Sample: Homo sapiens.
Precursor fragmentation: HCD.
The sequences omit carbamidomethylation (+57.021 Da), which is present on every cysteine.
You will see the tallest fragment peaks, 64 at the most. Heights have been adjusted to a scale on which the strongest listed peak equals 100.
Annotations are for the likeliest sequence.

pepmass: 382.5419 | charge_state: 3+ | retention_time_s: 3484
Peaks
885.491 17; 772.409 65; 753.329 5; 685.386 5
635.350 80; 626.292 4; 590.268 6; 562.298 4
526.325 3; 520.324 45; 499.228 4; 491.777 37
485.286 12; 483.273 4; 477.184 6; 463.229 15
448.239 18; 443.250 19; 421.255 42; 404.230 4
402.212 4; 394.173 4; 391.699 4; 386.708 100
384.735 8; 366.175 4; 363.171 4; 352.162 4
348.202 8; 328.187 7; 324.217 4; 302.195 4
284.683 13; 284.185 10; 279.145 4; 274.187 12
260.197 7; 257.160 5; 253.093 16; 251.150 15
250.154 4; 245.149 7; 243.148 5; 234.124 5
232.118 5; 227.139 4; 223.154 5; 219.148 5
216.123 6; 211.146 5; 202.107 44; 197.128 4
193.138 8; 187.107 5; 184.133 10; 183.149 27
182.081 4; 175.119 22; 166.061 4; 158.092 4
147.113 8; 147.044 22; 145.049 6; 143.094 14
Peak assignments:
m/z 175.119: y1
m/z 274.187: y2
m/z 421.255: y3
m/z 520.324: y4
m/z 635.350: y5
m/z 772.409: y6
m/z 386.708: y6^2+
m/z 885.491: y7
m/z 443.250: y7^2+
m/z 491.777: y8^2+
m/z 328.187: y8^3+
m/z 626.292: b5
m/z 158.092: y1-NH3
m/z 257.160: y2-NH3
m/z 404.230: y3-NH3
m/z 183.149: int. PL-CO
m/z 211.146: int. PL
m/z 223.154: int. LH-CO
m/z 251.150: int. LH
m/z 253.093: int. HD
m/z 348.202: int. PLH
m/z 352.162: int. HDV
m/z 366.175: int. LHD
m/z 463.229: int. PLHD
m/z 499.228: int. HDVF
m/z 562.298: int. PLHDV
Top candidate: YPLHDVFVR (0.99)
Mods: none
Chemical formula: C55H80N14O13
Calculated monoisotopic mass: 1144.6029 Da
Mass error: +0.8 ppm
Share of listed intensity explained: 66%
Backbone bonds with an ion: 8 of 8
Taxon: Homo sapiens
Neutral mass: 1144.604 Da
Order taken from the database: none